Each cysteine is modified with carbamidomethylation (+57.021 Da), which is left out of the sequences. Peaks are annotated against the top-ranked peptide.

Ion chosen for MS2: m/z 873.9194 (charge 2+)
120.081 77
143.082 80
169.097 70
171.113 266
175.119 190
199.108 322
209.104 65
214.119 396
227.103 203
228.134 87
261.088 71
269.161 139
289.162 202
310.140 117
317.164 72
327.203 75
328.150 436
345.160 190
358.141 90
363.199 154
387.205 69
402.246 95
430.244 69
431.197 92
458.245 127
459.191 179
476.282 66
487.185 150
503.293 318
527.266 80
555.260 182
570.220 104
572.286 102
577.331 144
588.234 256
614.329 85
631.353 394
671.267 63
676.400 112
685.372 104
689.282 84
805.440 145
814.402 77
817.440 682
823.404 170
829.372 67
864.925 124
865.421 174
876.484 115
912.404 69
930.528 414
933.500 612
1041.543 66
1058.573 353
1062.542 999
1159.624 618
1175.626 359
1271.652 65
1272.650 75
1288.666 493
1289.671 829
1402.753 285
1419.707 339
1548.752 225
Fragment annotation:
m/z 175.119: y1
m/z 289.162: y2
m/z 402.246: y3
m/z 503.293: y4
m/z 631.353: y5
m/z 817.440: y6
m/z 1058.573: y8
m/z 1159.624: y9
m/z 1288.666: y10
m/z 1419.707: y11
m/z 1548.752: y12
m/z 823.404: y13²⁺
m/z 199.108: b2
m/z 328.150: b3
m/z 459.191: b4
m/z 588.234: b5
m/z 689.282: b6
m/z 614.329: y5-NH3
m/z 1041.543: y8-NH3
m/z 814.402: y13-H2O²⁺
m/z 310.140: b3-H2O
m/z 570.220: b5-H2O
m/z 671.267: b6-H2O
m/z 171.113: a2
m/z 431.197: a4
m/z 864.925: p-H2O²⁺
m/z 865.421: p-NH3²⁺
m/z 227.103: internal-PE
m/z 228.134: internal-IN
m/z 261.088: internal-EM
m/z 358.141: internal-PEM
m/z 487.185: internal-PEME
Rank 1: TPEMETQLWQTINR [90%]
Formula: C75H119N21O25S; Matched intensity: 53%; Order taken from the database: Q7-L8

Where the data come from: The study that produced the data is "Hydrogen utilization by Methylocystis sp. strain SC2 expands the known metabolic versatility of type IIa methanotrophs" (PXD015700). The material is from Methylocystis hydrogenophila. The sample: strain: SC2; material: cells. Proteins were proteolysed with trypsin. What were the spectra measured on? Q Exactive.